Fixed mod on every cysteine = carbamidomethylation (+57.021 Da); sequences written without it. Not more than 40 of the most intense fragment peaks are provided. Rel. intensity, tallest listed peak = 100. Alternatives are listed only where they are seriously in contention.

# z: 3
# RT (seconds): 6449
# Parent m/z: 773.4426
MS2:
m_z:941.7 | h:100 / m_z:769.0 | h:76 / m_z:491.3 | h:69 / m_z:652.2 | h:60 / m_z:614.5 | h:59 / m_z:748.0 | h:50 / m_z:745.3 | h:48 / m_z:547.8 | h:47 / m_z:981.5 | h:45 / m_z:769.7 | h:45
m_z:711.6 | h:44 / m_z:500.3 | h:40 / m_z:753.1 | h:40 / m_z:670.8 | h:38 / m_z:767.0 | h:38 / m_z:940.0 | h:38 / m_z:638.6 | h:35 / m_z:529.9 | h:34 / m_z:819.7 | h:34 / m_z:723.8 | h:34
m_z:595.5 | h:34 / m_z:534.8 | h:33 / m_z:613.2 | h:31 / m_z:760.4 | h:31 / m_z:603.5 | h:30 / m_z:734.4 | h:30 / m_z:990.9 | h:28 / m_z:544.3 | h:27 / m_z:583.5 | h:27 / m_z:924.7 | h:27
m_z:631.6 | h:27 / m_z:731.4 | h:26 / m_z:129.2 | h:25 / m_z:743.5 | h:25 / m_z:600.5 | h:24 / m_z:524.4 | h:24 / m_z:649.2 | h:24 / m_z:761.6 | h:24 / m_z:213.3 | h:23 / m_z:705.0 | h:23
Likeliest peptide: no peptide assigned
Observed mass: 2317.306 Da

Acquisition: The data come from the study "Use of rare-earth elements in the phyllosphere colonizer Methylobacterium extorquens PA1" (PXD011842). Source organism: Methylorubrum extorquens PA1. The sample: strain: PA1; material: bacterial cells. Cleaved with trypsin. Fragment spectra were generated by HCD and measured on Orbitrap Fusion. Low-resolution MS/MS; allow 0.5 m/z on fragment masses.